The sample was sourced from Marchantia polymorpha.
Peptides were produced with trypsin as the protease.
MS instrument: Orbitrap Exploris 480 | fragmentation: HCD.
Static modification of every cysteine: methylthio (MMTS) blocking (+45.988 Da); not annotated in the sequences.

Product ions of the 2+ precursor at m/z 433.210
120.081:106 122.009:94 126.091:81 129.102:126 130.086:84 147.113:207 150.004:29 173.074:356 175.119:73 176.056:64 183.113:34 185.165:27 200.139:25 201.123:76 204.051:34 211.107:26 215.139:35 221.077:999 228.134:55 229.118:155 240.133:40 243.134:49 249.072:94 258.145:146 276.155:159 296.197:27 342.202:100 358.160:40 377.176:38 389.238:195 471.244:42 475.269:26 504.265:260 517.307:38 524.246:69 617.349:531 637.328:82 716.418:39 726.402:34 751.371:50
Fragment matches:
| m/z | ion |
|---|---|
| 122.01 | a1 |
| 129.10 | y1-H2O |
| 130.09 | y1-NH3 |
| 147.11 | y1 |
| 201.12 | internal ID-CO |
| 215.14 | internal LE-CO |
| 221.08 | a2 |
| 229.12 | internal ID |
| 243.13 | internal LE |
| 249.07 | b2 |
| 258.15 | y2-H2O |
| 276.16 | y2 |
| 342.20 | internal IDL |
| 358.16 | internal DLE |
| 389.24 | y3 |
| 471.24 | internal IDLE |
| 504.27 | y4 |
| 617.35 | y5 |
| 716.42 | y6 |
Top hit: CVIDLEK
Match probability: 0.99
Alternatives: none close
Modifications: only the fixed ones; Elemental formula: C36H64N8O12S2; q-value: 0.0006; Protein: Uncharacterized protein (AXG93_4751s1330, A0A176VHF4); Residues: 186-192; Species: Marchantia polymorpha; Observed mass: 864.405 Da; Stretches of unproven order: none